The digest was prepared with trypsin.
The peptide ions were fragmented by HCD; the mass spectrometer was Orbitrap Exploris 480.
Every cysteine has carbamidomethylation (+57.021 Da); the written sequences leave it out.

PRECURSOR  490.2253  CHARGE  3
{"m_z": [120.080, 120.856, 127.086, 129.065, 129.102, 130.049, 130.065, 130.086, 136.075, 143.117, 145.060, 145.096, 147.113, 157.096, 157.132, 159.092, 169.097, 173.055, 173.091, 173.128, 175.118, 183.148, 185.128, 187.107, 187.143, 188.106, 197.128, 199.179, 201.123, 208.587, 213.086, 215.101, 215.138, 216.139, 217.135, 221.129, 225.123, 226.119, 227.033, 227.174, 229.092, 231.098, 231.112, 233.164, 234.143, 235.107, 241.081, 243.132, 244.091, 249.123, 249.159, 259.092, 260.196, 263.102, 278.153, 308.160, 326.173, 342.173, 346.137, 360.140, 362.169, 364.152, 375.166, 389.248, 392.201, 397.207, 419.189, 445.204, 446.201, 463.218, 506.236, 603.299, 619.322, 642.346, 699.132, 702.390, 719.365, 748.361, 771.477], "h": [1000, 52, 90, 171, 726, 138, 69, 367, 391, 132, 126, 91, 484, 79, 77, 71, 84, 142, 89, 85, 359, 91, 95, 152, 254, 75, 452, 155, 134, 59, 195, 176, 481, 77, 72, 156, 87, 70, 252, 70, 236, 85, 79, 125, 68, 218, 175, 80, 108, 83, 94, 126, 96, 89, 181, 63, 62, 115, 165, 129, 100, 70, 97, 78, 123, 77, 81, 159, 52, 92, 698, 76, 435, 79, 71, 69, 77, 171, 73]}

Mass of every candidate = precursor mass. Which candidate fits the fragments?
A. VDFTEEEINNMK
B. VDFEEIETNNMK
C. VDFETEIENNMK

Choose A, VDFTEEEINNMK. Counting the matched b and y ions gives 9 for A, 6 for B and 7 for C.

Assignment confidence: 99%
Peak annotations: imm(F) = 120.080 | y_1-H2O+ = 129.102 | y_1-NH3+ = 130.086 | y_1+ = 147.113 | a_2+ = 187.107 | b_2+ = 215.101 | y_2+ = 278.153 | internal DFT-H2O = 346.137 | internal TEE = 360.140 | b_3+ = 362.169 | internal DFT = 364.152 | y_3-NH3+ = 375.166 | y_3+ = 392.201 | b_4-H2O+ = 445.204 | b_4+ = 463.218 | y_4+ = 506.236 | y_5+ = 619.322 | y_6+ = 748.361